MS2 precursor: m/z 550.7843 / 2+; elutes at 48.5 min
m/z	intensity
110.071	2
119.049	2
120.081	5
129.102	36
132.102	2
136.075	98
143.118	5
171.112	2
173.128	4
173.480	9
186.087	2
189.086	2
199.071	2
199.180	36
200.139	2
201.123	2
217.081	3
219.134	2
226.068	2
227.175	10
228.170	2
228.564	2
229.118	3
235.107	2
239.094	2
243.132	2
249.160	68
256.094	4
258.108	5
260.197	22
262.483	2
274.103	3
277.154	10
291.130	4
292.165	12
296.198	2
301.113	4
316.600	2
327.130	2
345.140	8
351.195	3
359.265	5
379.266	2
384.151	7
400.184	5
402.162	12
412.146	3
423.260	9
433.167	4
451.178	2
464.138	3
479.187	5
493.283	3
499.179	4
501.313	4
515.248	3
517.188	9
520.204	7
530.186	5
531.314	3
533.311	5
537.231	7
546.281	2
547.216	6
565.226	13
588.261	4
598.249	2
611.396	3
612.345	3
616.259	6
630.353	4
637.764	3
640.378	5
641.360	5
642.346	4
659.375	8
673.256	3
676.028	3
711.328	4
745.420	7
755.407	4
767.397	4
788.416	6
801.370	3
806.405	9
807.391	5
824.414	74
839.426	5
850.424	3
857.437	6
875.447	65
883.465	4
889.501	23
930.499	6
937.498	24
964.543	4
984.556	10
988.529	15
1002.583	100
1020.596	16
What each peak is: 132.10 is y1, 136.08 is imm Y, 249.16 is a2, 256.09 is int. GSE-H2O, 260.20 is y2, 274.10 is int. GSE, 277.15 is b2, 327.13 is int. SEQ-H2O, 345.14 is int. SEQ, 402.16 is int. GSEQ, 423.26 is y3, 533.31 is y4-H2O, 767.40 is y6, 806.41 is y7-H2O, 807.39 is y7-NH3, 824.41 is y7, 937.50 is y8
Putative IDs:
- YLGSEQYKL, 0.99
Modified residues: none; Precursor error: -0.8 ppm; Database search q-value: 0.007; Protein match: Transmembrane protein 126A (TMEM126A, Q9H061); Protein positions: 172-180; Order not fixed by the main ion series: S4-Q6

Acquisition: The sample material stems from Homo sapiens. The sample: run type: fraction series; strain: SK-N-MC expressing HLA-A*02:01; material: cells; health: Ewing sarcoma; treatment: untreated; extract: HLA class I peptides (bb7.2 immunoprecipitation); fraction: 8. The experiment did not involve protease digestion of the sample. Run on Orbitrap Fusion.